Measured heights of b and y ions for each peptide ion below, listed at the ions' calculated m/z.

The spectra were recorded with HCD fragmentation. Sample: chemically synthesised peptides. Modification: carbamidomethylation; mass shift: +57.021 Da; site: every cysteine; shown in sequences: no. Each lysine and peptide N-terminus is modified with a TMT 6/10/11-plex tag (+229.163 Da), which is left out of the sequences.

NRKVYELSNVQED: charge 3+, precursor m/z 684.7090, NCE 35
134.045 9 y1
263.087 3 y2
391.146 1 y3
478.824 2 b4²⁺
624.877 9 b6²⁺
681.419 6 b7²⁺
724.935 13 b8²⁺
781.956 100 b9²⁺
831.491 24 b10²⁺
895.520 15 b11²⁺

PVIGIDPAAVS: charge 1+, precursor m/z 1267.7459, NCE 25
426.291 10 b2
444.245 2 y5
539.375 19 b3
596.397 7 b4
709.481 19 b5
824.508 100 b6
842.462 2 y9
921.561 1 b7
992.598 6 b8
1063.635 11 b9
1162.703 23 b10

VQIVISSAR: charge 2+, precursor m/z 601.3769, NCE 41
175.119 99 y1
246.156 11 y2
329.239 57 b1
333.188 8 y3
420.220 14 y4
457.297 98 b2
533.304 16 y5
570.381 100 b3
632.373 24 y6
669.450 83 b4
745.457 19 y7
782.534 23 b5
869.566 11 b6
873.515 47 y8
956.598 4 b7

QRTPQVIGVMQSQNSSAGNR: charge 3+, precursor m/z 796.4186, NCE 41
175.119 34 y1
257.669 5 b2²⁺
346.183 10 y3
356.719 8 b4²⁺
358.229 7 b1
417.220 10 y4
420.748 72 b5²⁺
470.282 34 b6²⁺
504.252 16 y5
526.824 19 b7²⁺
555.335 100 b8²⁺
591.284 17 y6
604.869 36 b9²⁺
670.390 8 b10²⁺
705.327 19 y7
734.419 7 b11²⁺
833.386 11 y8
840.489 20 b5
920.418 35 y9
939.557 8 b6
1048.477 13 y10
1109.663 15 b8
1179.517 21 y11
1208.731 10 b9
1335.607 15 y13

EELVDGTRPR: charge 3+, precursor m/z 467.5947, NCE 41
175.119 21 y1
214.640 2 y3²⁺
265.164 3 y4²⁺
272.172 35 y2
293.675 100 y5²⁺
359.213 26 b1
400.722 2 y7²⁺
457.264 4 y8²⁺
488.255 100 b2
521.786 5 y9²⁺
565.306 1 b8²⁺
586.342 9 y5
601.339 48 b3
700.408 7 b4
701.369 6 y6
800.437 1 y7
815.435 15 b5

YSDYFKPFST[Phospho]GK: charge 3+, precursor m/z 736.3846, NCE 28
376.276 24 y1
393.234 10 b1
433.297 72 y2
473.236 9 y6²⁺
480.266 3 b2
595.292 39 b3
631.845 100 b6²⁺
651.865 4 y7²⁺
680.371 16 b7²⁺
725.399 6 y8²⁺
753.905 19 b8²⁺
797.421 9 b9²⁺
806.931 26 y9²⁺
905.424 4 b5
907.960 7 y11²⁺
945.464 12 y6
1262.682 4 b6

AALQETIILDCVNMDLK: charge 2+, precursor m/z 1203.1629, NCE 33
301.207 31 b1
372.244 58 b2
376.276 53 y1
485.328 49 b3
489.360 100 y2
604.387 23 y3
613.387 45 b4
735.427 17 y4
742.430 49 b5
832.452 5 y12²⁺
843.477 68 b6
849.470 31 y5
948.539 12 y6
956.561 58 b7
1069.646 58 b8
1108.569 44 y7
1182.729 21 b9
1223.596 33 y8
1297.756 29 b10
1336.680 45 y9
1449.764 32 y10
1457.787 6 b11
1556.856 4 b12
1562.848 12 y11
1663.896 14 y12
1670.898 5 b13
1792.939 8 y13
1801.939 2 b14
1916.966 8 b15
1920.997 3 y14

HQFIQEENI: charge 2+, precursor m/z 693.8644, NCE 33
132.102 6 y1
246.145 26 y2
367.229 27 b1
375.187 3 y3
378.224 25 b4²⁺
442.253 65 b5²⁺
495.288 41 b2
506.774 66 b6²⁺
571.296 34 b7²⁺
628.317 10 b8²⁺
632.289 3 y5
642.356 76 b3
755.440 100 b4
883.499 46 b5
1012.541 20 b6
1141.584 19 b7
1255.627 4 b8

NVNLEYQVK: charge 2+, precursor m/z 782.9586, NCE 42
344.213 100 b1
376.276 54 y1
443.282 29 b2
475.344 22 y2
557.324 46 b3
603.403 10 y3
670.409 15 b4
766.466 11 y4
799.451 27 b5
895.509 5 y5
962.514 8 b6
1008.593 2 y6
1090.573 6 b7
1122.636 2 y7
1189.641 1 b8

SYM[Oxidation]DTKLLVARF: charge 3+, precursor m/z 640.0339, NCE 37
166.086 4 y1
317.202 15 b1
322.187 4 y2
393.224 5 y3
480.266 10 b2
492.293 6 y4
538.363 27 y7²⁺
588.887 100 y8²⁺
600.820 18 b6²⁺
605.377 8 y5
627.301 1 b3
646.400 11 y9²⁺
657.362 15 b7²⁺
713.904 15 b8²⁺
718.461 8 y6
742.328 12 b4
763.439 6 b9²⁺
798.957 6 b10²⁺
801.450 2 y11²⁺

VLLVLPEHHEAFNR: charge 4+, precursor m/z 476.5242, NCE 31
175.119 4 y1
289.162 2 y2
329.239 10 b1
379.513 13 y9³⁺
387.188 12 y6²⁺
417.207 2 y10³⁺
436.230 3 y3
442.323 36 b2
455.718 38 y7²⁺
507.267 11 y4
520.239 8 y8²⁺
555.407 80 b3
568.765 100 y9²⁺
625.307 22 y10²⁺
636.310 19 y5
654.475 71 b4
674.841 4 y11²⁺
767.559 4 b5
773.369 31 y6
910.428 8 y7
1039.470 3 y8
1136.523 2 y9

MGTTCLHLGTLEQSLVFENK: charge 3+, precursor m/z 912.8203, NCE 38
361.211 10 b1
376.276 65 y1
418.232 4 b2
490.319 52 y2
515.754 100 b7²⁺
519.280 8 b3
572.296 27 b8²⁺
600.807 30 b9²⁺
619.361 35 y3
620.328 18 b4
651.331 26 b10²⁺
707.873 9 b11²⁺
766.430 71 y4
772.394 34 b12²⁺
780.358 51 b5
836.423 15 b13²⁺
865.498 50 y5
879.939 7 b14²⁺
893.442 80 b6
978.582 15 y6
1030.501 19 b7
1065.614 19 y7
1143.585 6 b8
1193.673 7 y8